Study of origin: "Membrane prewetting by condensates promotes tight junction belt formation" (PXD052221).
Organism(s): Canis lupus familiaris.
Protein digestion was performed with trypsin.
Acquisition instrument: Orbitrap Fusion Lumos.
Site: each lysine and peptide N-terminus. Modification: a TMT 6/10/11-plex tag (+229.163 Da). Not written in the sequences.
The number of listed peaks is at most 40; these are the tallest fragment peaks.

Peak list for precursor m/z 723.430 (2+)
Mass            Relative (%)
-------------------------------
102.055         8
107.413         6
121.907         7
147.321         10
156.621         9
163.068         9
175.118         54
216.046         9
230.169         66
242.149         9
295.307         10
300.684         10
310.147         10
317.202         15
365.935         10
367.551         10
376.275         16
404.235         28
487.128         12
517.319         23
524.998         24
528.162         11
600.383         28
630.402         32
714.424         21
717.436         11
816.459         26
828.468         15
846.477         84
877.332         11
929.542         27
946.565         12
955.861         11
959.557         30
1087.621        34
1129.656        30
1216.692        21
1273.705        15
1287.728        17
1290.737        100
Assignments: 175.118 (y_1) | 600.383 (y_5) | 816.459 (y_7) | 929.542 (y_8) | 1129.656 (y_10) | 317.202 (b_1) | 404.235 (b_2) | 517.319 (b_3) | 630.402 (b_4) | 717.436 (b_5) | 846.477 (b_6) | 959.557 (b_7) | 1087.621 (b_8) | 828.468 (b_6-H2O) | 714.424 (precursor-H2O++) | 242.149 (int. IQ) | 102.055 (imm. E) | 230.169 (tag ion)
Assignment: SSLLSEIQALR, secure
PTMs: only the fixed ones | Elemental formula: C60[13C]4H113N16[15N]O20 | Matched intensity: 61% | Cleavages seen: 9 of 10 | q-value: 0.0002 | Source protein: Pericentrin (PCNT, A0A8C0TBB4) | Position in protein: 2473-2483 | Protein's organism: Canis lupus | Order not fixed by the main ion series: A9-L10